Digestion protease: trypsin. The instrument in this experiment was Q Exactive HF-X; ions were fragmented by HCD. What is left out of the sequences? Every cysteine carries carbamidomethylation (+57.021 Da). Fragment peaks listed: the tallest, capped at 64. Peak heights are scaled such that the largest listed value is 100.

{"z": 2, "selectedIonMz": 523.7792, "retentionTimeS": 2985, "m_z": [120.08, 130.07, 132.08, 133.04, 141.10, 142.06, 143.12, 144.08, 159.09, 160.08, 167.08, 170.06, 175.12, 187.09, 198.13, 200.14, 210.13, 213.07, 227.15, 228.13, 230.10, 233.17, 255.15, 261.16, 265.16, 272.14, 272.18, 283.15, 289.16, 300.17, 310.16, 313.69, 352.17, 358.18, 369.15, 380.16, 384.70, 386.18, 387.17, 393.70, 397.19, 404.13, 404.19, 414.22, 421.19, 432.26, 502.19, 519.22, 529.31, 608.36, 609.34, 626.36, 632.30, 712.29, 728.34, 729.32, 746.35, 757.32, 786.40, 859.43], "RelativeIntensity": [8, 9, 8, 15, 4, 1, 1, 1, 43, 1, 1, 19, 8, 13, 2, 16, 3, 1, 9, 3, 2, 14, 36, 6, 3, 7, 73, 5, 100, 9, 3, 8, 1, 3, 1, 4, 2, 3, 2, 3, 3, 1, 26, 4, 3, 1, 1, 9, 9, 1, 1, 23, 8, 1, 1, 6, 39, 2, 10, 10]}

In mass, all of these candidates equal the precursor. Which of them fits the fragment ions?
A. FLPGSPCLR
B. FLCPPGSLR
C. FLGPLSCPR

B
Counting the matched b and y ions gives 4 for A, 10 for B and 5 for C.

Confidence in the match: firm, 99%
Matched peaks: 626.36 (y6), 133.04 (imm(C(cam))), 233.17 (a2), 786.40 (y7), 529.31 (y5), 313.69 (y6^2+), 175.12 (y1), 120.08 (imm(F)), 261.16 (b2), 393.70 (y7^2+), 265.16 (y5^2+), 421.19 (b3), 384.70 (y7-H2O^2+), 609.34 (y6-NH3), 608.36 (y6-H2O), 432.26 (y4)